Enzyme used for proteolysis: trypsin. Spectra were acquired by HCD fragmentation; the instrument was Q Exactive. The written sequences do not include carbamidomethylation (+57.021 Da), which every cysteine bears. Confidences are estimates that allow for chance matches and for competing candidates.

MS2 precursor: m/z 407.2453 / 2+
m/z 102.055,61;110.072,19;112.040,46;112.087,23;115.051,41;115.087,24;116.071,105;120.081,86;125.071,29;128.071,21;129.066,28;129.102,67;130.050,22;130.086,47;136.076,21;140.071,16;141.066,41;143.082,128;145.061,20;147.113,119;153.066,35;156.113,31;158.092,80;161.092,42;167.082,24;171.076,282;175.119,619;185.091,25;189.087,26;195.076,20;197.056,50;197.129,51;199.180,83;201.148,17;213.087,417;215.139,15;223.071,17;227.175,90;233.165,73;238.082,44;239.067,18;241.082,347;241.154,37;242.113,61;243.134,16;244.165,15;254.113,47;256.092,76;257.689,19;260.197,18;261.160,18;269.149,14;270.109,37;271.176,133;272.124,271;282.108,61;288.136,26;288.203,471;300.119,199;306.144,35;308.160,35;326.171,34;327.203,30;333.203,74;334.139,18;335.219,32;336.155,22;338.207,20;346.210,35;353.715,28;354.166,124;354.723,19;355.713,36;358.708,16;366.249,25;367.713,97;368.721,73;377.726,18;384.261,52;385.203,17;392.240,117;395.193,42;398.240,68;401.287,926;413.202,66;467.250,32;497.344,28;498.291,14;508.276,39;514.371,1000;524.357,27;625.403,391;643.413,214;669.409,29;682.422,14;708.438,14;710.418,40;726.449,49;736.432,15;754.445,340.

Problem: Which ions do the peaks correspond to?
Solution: y3 401.287, y1 175.119, y2 288.203, b2 213.087, y2-NH3 271.176, y1-NH3 158.092, p-H2O 2+ 398.240, b4 413.202, y3-NH3 384.261, b1 112.040, b4-H2O 395.193, b5-H2O 508.276, b3-H2O 308.160, b3 326.171, a2 185.091, immonium R-NH3 112.087, b2-H2O 195.076

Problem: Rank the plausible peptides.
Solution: (-17.03)-QTLSILR (near certain)